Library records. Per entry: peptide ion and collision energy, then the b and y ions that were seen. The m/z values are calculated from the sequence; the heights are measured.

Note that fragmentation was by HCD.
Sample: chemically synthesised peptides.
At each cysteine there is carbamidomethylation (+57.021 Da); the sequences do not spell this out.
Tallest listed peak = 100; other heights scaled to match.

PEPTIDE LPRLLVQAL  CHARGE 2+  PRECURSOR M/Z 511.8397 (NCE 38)
132.102; 55 (y1),
203.139; 38 (y2),
211.144; 3 (b2),
240.668; 3 (b4²⁺),
297.210; 7 (b5²⁺),
346.745; 2 (b6²⁺),
367.245; 14 (b3),
446.292; 3 (b8²⁺),
480.329; 24 (b4),
593.413; 74 (b5),
692.482; 100 (b6),
812.535; 3 (y7),
820.540; 60 (b7),
891.577; 12 (b8),
909.588; 9 (y8)

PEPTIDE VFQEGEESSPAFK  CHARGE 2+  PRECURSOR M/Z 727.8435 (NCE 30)
147.113; 22 (y1),
247.144; 35 (b2),
294.181; 15 (y2),
375.203; 28 (b3),
462.271; 74 (y4),
504.245; 10 (b4),
549.303; 22 (y5),
604.775; 13 (y11²⁺),
636.335; 35 (y6),
678.309; 9 (y12²⁺),
765.378; 38 (y7),
894.420; 12 (y8),
951.442; 100 (y9),
1080.484; 72 (y10),
1208.543; 30 (y11)

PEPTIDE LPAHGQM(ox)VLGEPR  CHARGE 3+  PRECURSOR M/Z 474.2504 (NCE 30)
175.119; 7 (y1),
211.144; 1 (b2),
272.172; 76 (y2),
286.164; 3 (y5²⁺),
302.664; 6 (b6²⁺),
376.181; 28 (b7²⁺),
401.214; 4 (y3),
419.240; 1 (b4),
425.716; 4 (b8²⁺),
458.236; 100 (y4),
476.262; 1 (b5),
570.285; 22 (y10²⁺),
571.320; 77 (y5),
604.320; 11 (b6),
605.803; 6 (y11²⁺),
654.330; 33 (y12²⁺),
670.388; 21 (y6),
751.356; 24 (b7),
817.424; 3 (y7),
850.424; 18 (b8),
1002.504; 9 (y9)

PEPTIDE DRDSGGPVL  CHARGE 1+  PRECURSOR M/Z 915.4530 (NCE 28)
272.135; 6 (b2),
328.223; 18 (y3),
385.245; 9 (y4),
387.162; 21 (b3),
474.194; 7 (b4),
531.216; 6 (b5),
588.237; 6 (b6),
784.358; 18 (b8),
800.426; 100 (y8)

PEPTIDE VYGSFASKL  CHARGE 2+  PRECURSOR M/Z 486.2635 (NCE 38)
132.102; 7 (y1),
260.197; 100 (y2),
263.139; 38 (b2),
283.171; 1 (y5²⁺),
320.160; 11 (b3),
347.229; 85 (y3),
407.193; 1 (b4),
418.266; 49 (y4),
565.334; 19 (y5),
652.366; 12 (y6),
709.388; 55 (y7),
872.451; 22 (y8)